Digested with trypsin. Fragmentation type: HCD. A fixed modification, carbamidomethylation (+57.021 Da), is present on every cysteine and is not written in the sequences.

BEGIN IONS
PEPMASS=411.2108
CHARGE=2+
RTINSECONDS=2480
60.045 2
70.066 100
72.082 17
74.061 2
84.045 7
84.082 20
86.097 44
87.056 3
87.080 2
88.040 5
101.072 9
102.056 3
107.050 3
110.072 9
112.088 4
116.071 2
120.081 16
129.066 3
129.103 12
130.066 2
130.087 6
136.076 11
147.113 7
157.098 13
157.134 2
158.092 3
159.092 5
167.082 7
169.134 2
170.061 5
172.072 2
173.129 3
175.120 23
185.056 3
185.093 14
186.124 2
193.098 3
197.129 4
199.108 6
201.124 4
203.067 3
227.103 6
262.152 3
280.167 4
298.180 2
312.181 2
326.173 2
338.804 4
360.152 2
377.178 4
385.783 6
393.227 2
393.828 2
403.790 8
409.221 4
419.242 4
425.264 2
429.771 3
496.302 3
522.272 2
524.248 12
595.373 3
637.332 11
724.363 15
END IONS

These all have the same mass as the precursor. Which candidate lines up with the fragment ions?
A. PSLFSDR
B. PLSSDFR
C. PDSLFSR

Choice A, PSLFSDR.

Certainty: 98%
Fragment matches: 60.045 immonium S | 70.066 immonium P | 86.097 immonium L/I | 88.040 immonium D | 112.088 immonium R-NH3 | 120.081 immonium F | 157.098 a2 | 158.092 y1-NH3 | 167.082 b2-H2O | 173.129 internal SL-CO | 175.120 y1 | 185.056 internal SD-H2O | 185.093 b2 | 201.124 internal SL | 203.067 internal SD | 280.167 b3-H2O | 298.180 b3 | 360.152 y3-NH3 | 377.178 y3 | 524.248 y4 | 637.332 y5 | 724.363 y6